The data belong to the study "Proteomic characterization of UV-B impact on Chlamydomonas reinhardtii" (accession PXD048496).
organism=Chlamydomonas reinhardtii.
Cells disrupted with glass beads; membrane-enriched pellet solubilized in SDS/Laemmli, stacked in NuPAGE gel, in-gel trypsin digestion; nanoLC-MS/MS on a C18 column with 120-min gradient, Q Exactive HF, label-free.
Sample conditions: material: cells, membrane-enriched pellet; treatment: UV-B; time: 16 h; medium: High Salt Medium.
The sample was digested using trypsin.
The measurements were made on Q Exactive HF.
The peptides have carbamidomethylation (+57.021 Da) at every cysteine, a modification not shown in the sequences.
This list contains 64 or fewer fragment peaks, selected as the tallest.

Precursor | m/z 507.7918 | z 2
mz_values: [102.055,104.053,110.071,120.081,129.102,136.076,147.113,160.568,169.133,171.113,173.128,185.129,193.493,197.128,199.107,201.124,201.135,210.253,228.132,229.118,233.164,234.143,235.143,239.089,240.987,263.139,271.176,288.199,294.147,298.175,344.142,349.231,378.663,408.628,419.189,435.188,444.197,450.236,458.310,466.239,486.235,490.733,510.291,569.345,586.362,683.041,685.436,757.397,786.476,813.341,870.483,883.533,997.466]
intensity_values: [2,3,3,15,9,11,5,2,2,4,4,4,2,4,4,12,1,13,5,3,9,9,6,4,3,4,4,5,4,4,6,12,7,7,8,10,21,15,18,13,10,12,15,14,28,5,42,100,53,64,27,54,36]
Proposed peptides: {"MPTVQGILR": "firm"}
Modifications: none
Chemical formula: C44H79N13O12S
Precursor mass error: -0.1 ppm
Intensity explained: 31%
Backbone bonds with an ion: 6 of 8
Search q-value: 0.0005
Source protein: glutamate--tRNA ligase (CHLRE_11g467547v5, A8JF35)
Location: 497-505
Measured neutral mass: 1013.569 Da
Stretches of unproven order: G6-I7, L8-R9
Explained peaks: y8 883.53 | y7 786.48 | y6 685.44 | y5 586.36 | y4 458.31 | y5-17 569.35 | y2 288.20 | internal-PTV 298.18 | y2-17 271.18 | imm M 104.05